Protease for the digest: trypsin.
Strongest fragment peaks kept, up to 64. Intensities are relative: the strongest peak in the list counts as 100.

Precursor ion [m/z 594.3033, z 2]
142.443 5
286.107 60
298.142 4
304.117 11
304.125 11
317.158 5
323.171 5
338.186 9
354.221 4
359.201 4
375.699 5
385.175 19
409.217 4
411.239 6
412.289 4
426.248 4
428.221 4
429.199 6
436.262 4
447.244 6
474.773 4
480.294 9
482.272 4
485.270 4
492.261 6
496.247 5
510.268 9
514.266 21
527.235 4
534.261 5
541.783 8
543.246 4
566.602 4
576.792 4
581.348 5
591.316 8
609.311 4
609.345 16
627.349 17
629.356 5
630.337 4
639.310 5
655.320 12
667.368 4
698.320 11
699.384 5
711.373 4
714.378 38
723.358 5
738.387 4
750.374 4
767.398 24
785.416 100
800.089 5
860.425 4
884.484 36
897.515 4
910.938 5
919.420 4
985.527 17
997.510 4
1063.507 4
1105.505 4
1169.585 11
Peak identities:
ion	m/z
y4	514.27
y5	627.35
y6	714.38
y7	785.42
y8	884.48
y9	985.53
b3	304.12
y4-18	496.25
y5-18	609.35
y7-18	767.40
y10-18^2+	541.78
b3-18	286.11
b4-18	385.18
b6-18	543.25
int. ASLH	409.22
Candidate: SDTVASLHTEK
Probability correct: 99%
Elemental formula: C49H82N14O20
Precursor mass error: +7.6 ppm
Share of listed intensity explained: 59%
Observed mass: 1186.592 Da
Residues whose order the peaks leave open: S1-D2, H8-K11